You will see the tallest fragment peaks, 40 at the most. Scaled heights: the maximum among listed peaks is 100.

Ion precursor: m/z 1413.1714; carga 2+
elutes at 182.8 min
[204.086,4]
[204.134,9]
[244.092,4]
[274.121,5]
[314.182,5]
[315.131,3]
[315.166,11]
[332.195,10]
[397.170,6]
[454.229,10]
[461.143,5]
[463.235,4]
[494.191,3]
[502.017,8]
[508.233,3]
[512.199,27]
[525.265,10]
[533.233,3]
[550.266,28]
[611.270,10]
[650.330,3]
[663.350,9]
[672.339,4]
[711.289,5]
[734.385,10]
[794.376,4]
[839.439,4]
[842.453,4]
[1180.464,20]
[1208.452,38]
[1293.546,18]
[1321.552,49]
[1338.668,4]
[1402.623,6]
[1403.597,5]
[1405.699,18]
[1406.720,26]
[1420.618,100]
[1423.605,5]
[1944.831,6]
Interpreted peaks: 204.13 is y2, 332.20 is y3, 463.24 is y4, 550.27 is y5, 663.35 is y6, 734.39 is y7, 1405.70 is y13, 397.17 is b4, 512.20 is b5, 611.27 is b6, 1208.45 is b11, 1321.55 is b12, 1420.62 is b13, 314.18 is y3-H2O, 315.17 is y3-NH3, 533.23 is y5-NH3, 494.19 is b5-H2O, 1402.62 is b13-H2O, 1403.60 is b13-NH3, 1180.46 is a11, 1293.55 is a12, 244.09 is internal QD, 315.13 is internal NEA, 454.23 is internal PLNE, 461.14 is internal C(cam)GQD, 525.27 is internal PLNEA, 672.34 is internal PLNEAF
First choice: LN(-nh3)GEDVC(cam)GQDHLVPLNEAFALSMQGK 0.35

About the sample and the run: Organism(s): Schistosoma mansoni. Sample conditions: material: male posterior third (back end); time: adult, 45 days after mouse infection; sex: male. Enzyme used for proteolysis: trypsin.